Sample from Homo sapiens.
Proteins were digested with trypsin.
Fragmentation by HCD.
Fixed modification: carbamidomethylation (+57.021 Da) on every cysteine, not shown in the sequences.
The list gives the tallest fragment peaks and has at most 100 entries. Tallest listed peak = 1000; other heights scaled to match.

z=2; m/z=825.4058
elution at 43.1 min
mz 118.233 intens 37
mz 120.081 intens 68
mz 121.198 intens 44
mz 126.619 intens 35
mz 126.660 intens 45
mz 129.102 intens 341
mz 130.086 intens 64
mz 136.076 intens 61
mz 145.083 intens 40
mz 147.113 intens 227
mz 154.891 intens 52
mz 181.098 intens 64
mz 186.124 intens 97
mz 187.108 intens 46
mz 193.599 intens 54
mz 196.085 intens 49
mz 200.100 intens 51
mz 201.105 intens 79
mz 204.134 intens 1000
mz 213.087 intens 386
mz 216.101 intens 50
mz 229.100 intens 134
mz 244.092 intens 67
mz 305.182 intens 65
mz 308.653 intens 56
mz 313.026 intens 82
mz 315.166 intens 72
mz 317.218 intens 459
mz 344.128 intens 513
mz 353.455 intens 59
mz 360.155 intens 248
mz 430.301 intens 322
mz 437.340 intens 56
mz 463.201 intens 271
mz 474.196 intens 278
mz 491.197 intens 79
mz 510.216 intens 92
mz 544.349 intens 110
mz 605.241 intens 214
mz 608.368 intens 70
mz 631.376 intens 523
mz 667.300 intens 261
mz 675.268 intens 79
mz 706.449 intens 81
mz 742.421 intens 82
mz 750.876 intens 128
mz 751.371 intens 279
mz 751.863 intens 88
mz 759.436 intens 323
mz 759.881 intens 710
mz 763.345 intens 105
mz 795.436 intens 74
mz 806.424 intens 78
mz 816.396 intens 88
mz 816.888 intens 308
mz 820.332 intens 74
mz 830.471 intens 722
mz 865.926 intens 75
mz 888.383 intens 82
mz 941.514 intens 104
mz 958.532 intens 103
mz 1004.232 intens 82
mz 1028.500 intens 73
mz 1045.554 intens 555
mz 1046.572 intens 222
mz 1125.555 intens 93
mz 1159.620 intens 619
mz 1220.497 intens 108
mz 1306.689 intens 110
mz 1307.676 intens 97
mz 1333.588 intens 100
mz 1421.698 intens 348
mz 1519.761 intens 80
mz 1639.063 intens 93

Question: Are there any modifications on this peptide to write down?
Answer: No reportable modification.

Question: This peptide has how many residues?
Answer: Its length is 15 residues.

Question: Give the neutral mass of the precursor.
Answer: 1648.797 Da, from (m/z − 1.00728) × 2.

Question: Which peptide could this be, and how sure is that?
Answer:
1) MPDFNSQAQSNLLGK: 99%

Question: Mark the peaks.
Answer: 204.134 [y2]; 830.471 [y8]; 759.881 [y14^2]; 1159.620 [y11]; 1045.554 [y10]; 631.376 [y6]; 344.128 [b3]; 317.218 [y3]; 213.087 [int(PD)]; 1421.698 [y13]; 129.102 [y1-H2O]; 759.436 [y7]; 430.301 [y4]; 816.888 [parent-NH3^2]; 751.371 [y14-NH3^2]; 474.196 [int(PDFN)]; 463.201 [a4]; 360.155 [int(PDF)]; 147.113 [y1]; 605.241 [b5]; 229.100 [b2]; 750.876 [y14-H2O^2]; 1306.689 [y12]; 544.349 [y5]; 1220.497 [b11]; 941.514 [y9-NH3]; 958.532 [y9]; 1333.588 [b12]; 186.124 [y2-H2O]; 816.396 [parent-H2O^2]; 742.421 [y7-NH3]; 491.197 [b4]; 201.105 [a2]; 820.332 [b7]; 315.166 [int(SNL)]; 120.081 [imm. F]; 130.086 [y1-NH3]; 187.108 [y2-NH3]